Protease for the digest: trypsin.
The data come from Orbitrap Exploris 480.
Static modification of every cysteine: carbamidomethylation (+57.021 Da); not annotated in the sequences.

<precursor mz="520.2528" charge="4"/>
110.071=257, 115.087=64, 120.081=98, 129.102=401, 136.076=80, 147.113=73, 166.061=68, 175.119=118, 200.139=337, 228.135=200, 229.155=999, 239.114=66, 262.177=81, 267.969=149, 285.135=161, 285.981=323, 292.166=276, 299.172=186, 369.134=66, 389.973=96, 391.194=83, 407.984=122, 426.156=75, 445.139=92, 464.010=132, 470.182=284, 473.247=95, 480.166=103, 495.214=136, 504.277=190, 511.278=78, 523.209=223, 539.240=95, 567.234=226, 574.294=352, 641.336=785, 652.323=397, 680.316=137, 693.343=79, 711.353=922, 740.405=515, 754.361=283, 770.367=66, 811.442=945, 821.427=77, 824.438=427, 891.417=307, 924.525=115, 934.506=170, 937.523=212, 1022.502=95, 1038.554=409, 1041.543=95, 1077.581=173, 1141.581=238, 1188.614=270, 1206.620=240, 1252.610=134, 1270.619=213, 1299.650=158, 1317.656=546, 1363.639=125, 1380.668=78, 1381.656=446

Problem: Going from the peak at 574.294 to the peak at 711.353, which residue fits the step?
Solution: A residue mass of 137.059, that of histidine (H), matches the observed gap of 137.059.

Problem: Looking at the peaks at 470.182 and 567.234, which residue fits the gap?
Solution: The difference is 97.052, which corresponds to proline (P), residue mass 97.053.

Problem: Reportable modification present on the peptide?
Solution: Yes, the peptide has oxidation on M10.

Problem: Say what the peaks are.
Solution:
y6: 711.353
y12-NH3: 1381.656
y7: 824.438
a6: 652.323
y5: 574.294
b4: 470.182
imm H: 110.071
y11-CH4SO: 1206.620
y10: 1141.581
b5: 567.234
y11: 1270.619
y8: 937.523
y10-CH4SO: 1077.581
b6: 680.316
y11-H2O: 1252.610
y1: 175.119
a5: 539.240
y4: 473.247
y6-H2O: 693.343
y12-H2O: 1380.668
b3: 369.134

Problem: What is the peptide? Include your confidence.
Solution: ACHTPIQEGM(ox)IIHTNSPR
Confidence: very strong

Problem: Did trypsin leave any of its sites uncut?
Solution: No site was missed.